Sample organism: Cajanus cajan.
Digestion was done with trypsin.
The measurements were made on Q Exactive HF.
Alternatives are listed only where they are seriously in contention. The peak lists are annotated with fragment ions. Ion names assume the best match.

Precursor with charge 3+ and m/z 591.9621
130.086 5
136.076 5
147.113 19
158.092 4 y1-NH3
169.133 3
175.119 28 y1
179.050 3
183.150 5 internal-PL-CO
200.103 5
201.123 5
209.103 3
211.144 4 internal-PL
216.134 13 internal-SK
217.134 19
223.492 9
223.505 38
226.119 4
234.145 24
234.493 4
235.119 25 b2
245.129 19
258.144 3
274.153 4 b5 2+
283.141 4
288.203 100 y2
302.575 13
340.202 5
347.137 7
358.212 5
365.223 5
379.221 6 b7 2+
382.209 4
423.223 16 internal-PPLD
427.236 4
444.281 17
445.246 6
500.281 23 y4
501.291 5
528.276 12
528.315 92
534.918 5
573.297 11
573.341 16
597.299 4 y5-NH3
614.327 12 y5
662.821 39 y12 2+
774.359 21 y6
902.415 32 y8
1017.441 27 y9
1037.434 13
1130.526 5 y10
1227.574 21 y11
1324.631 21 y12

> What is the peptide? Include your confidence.
1. HPSKPPLDGAC(cam)NPDLR: near certain, 99%

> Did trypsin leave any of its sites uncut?
There are none.

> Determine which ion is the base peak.
m/z 288.203 is identified as y2, representing the last 2 residues (LR), charge 1+.

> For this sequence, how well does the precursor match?
Calculated m/z: 591.9615; error: +0.9 ppm.

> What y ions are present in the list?
y1, y2, y4, y5, y6, y8, y9, y10, y11 and y12.